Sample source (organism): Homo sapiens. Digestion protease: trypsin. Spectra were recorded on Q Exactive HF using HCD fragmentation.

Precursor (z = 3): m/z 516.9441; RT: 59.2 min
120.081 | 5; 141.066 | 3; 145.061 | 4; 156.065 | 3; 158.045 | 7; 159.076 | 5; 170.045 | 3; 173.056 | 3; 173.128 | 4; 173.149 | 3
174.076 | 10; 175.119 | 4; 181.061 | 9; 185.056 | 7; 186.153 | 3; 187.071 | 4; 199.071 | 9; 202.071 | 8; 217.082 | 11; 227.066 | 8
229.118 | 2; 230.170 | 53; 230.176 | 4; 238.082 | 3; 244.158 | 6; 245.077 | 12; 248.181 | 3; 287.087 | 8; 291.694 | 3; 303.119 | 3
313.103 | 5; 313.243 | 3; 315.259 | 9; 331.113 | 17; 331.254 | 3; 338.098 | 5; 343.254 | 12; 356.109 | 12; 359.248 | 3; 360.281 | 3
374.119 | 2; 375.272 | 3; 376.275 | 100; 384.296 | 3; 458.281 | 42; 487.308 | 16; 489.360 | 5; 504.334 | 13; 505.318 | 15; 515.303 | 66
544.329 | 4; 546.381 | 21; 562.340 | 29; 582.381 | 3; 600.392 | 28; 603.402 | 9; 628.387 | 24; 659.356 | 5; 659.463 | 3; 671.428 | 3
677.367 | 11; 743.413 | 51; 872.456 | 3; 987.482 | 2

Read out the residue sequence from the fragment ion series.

The 3+ precursor ion, m/z 516.9441, has neutral mass 1547.810 Da.

y ladder from the C-terminus, baseline water + proton = 19.018:
y1 376.275: +357.257 = K(+229.16)
y2 505.318: +129.043 = E
y3 562.340: +57.022 = G
y4 677.367: +115.027 = D
Delta (MH+ - last y): 871.45 = unidentified residues

b series, read from the N-terminus, starting from a proton (1.007):
b1 343.254: +342.247 = L/I with the terminal +229.16
b2 458.281: +115.027 = D
b3 515.303: +57.022 = G
b4 628.387: +113.084 = L/I
b5 743.413: +115.026 = D
b6 872.456: +129.043 = E
b7 987.482: +115.026 = D
Beyond the last b ion, up to the whole peptide (MH+, less water): 543.33 = perhaps K(+229.16) + W (order unknown)

[TMT6plex]-LDGLDEDGEK[TMT6plex] matches; calculated mass 1547.808 Da. Caveat: nothing in these steps tells L from I.

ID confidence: very high, 99%
Annotation: 376.275 -> y1, 515.303 -> b3, 230.170 -> intact tag, 743.413 -> b5, 458.281 -> b2, 562.340 -> y3, 600.392 -> a4, 628.387 -> b4, 487.308 -> a3, 505.318 -> y2, 245.077 -> int. DE, 343.254 -> b1, 677.367 -> y4, 217.082 -> int. DE-28, 315.259 -> a1, 227.066 -> int. DE-18, 244.158 -> y2-18^2, 159.076 -> int. GE-28, 659.356 -> y4-18, 187.071 -> int. GE, 544.329 -> y3-18, 145.061 -> int. DG-28, 173.056 -> int. DG, 872.456 -> b6, 359.248 -> y1-17, 987.482 -> b7, 229.118 -> int. LD